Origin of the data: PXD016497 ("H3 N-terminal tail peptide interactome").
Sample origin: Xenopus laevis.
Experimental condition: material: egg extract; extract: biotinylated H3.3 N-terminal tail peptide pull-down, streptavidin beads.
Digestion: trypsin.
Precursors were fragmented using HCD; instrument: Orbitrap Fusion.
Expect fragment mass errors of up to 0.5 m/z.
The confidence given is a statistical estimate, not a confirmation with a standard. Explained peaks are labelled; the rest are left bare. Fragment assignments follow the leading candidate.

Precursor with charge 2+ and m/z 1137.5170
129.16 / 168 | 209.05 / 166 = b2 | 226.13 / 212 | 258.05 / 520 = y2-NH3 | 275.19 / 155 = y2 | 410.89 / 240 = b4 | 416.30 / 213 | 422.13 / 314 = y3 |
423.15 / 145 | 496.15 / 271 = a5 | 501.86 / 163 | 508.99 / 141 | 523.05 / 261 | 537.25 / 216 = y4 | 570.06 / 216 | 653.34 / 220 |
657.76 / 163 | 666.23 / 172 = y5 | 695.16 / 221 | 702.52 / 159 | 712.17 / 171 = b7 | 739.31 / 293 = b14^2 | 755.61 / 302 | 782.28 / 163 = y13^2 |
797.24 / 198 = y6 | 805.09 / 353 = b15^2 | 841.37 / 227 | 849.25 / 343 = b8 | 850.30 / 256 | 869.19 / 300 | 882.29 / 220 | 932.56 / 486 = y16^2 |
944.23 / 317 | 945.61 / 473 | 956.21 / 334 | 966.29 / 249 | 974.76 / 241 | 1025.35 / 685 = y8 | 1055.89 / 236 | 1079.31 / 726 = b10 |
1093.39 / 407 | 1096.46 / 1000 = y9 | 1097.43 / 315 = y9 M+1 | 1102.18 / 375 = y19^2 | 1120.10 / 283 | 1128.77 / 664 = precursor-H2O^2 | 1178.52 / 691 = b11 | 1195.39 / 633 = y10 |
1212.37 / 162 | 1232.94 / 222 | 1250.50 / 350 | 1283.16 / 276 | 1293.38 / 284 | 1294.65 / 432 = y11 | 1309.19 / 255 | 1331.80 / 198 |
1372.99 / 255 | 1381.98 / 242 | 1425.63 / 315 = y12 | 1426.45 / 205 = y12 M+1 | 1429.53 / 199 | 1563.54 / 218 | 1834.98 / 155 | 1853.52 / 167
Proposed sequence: AHSDLTSHMVVANNMEDFQK - 99%
Monoisotopic mass: 2273.0205 Da | Mass error: -0.5 ppm | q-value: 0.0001 | Source protein: Bifunctional glutamate/proline--tRNA ligase (eprs1.L, A0A8J1KP01) | Taxon: Xenopus laevis | Precursor neutral mass: 2273.019 Da